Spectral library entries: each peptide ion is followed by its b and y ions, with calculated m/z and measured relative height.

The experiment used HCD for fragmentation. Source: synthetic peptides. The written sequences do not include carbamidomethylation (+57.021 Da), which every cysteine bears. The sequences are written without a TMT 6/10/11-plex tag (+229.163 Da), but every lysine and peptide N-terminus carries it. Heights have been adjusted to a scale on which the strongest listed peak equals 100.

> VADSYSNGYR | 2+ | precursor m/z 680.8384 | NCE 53
175.119 81 y1
329.239 54 b1
338.182 6 y2
395.204 11 y3
400.276 24 b2
509.247 4 y4
515.303 100 b3
596.279 4 y5
602.335 41 b4
759.342 2 y6
765.398 6 b5
846.374 9 y7
852.430 2 b6

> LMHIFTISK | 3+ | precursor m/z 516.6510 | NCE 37
306.180 66 b3 2+
343.254 13 b1
362.723 18 b4 2+
376.276 17 y1
436.257 5 b5 2+
463.308 66 y2
474.295 61 b2
486.781 2 b6 2+
576.392 32 y3
611.354 100 b3
677.440 44 y4
724.438 9 b4
824.508 31 y5
871.506 2 b5
937.592 2 y6

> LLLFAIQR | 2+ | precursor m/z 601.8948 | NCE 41
175.119 98 y1
303.178 15 y2
343.254 80 b1
416.262 9 y3
456.338 74 b2
487.299 15 y4
569.422 100 b3
634.367 23 y5
716.491 91 b4
747.451 28 y6
787.528 82 b5
860.535 41 y7
900.612 11 b6

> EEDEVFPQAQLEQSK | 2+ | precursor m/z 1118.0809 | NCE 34
359.213 29 b1
376.276 37 y1
463.308 45 y2
488.255 25 b2
591.366 49 y3
603.282 94 b3
629.354 6 y9 2+
702.888 4 y10 2+
720.409 33 y4
732.325 94 b4
831.393 100 b5
833.493 25 y5
961.552 16 y6
978.462 96 b6
1032.589 20 y7
1075.515 2 b7
1160.647 6 y8
1203.573 8 b8
1257.700 67 y9
1274.610 6 b9
1402.669 4 b10
1404.768 18 y10
1503.837 4 y11
1632.879 2 y12

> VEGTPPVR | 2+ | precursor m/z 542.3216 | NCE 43
175.119 77 y1
274.187 2 y2
329.239 27 b1
371.240 6 y3
458.281 21 b2
468.293 39 y4
515.303 32 b3
569.341 3 y5
616.350 100 b4
626.362 29 y6
713.403 2 b5
755.405 21 y7
810.456 3 b6

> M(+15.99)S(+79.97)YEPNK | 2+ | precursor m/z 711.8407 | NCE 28
376.276 13 y1
377.206 15 b1
490.319 2 y2
544.204 10 b2
587.371 100 y3
716.414 17 y4
836.310 32 b4
879.477 36 y5
1046.476 5 y6

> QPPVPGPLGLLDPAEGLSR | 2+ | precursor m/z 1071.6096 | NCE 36
175.119 2 y1
358.229 31 b1
432.257 7 y4
455.282 5 b2
552.334 1 b3
651.403 14 b4
669.375 2 y13 2+
729.389 100 y7
746.412 9 y15 2+
805.477 1 b6
844.416 3 y8
892.999 26 y18 2+
957.500 3 y9
1070.584 1 y10
1127.605 4 y11
1337.742 2 y13
1394.764 2 y14
1413.830 5 b12
1491.817 23 y15
1590.885 1 y16
1687.938 3 y17
1784.990 8 y18

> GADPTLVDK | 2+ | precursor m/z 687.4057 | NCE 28
287.192 2 b1
358.229 4 b2
376.276 32 y1
473.256 100 b3
491.303 7 y2
590.371 5 y3
671.356 2 b5
703.455 2 y4
784.440 3 b6
804.503 1 y5
883.509 4 b7
901.556 58 y6
998.536 13 b8
1016.583 3 y7

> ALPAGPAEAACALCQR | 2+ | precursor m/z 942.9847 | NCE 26
175.119 5 y1
301.207 30 b1
303.178 1 y2
414.291 100 b2
463.208 3 y3
511.344 2 b3
576.292 1 y4
582.381 13 b4
623.787 1 y11 2+
639.403 12 b5
647.329 2 y5
652.298 2 y12 2+
736.343 22 y14 2+
792.885 16 y15 2+
807.493 2 b7
878.397 4 y7
936.535 7 b8
949.434 9 y8
1078.477 2 y9
1078.609 2 b10
1149.514 1 y10
1238.640 2 b11
1246.567 12 y11
1303.588 11 y12
1309.677 2 b12
1374.625 4 y13
1422.761 4 b13
1471.678 80 y14
1582.792 1 b14
1584.762 8 y15
1710.850 1 b15

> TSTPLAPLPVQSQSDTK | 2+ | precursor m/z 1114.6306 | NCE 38
331.218 42 b1
376.276 35 y1
418.250 66 b2
477.323 98 y2
519.298 100 b3
592.350 16 y3
609.830 2 y9 2+
616.350 5 b4
679.382 26 y4
729.434 76 b5
800.472 60 b6
807.441 12 y5
894.473 31 y6
897.524 7 b7
1010.608 12 b8
1022.532 16 y7
1121.600 4 y8
1206.729 2 b10
1218.653 44 y9
1331.737 4 y10
1428.790 17 y11
1499.827 4 y12
1709.964 3 y14

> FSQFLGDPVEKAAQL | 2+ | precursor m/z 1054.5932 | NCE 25
377.239 10 b1
464.271 6 b2
592.329 9 b3
739.398 10 b4
759.493 10 y5
852.482 23 b5
853.980 19 b11 2+
888.535 7 y6
889.498 29 b12 2+
909.503 6 b6
925.017 39 b13 2+
989.046 58 b14 2+
1024.530 100 b7
1084.656 91 y8
1199.683 5 y9
1220.651 3 b9
1256.705 17 y10
1349.694 5 b10
1369.789 8 y11
1516.857 4 y12
1731.948 2 y14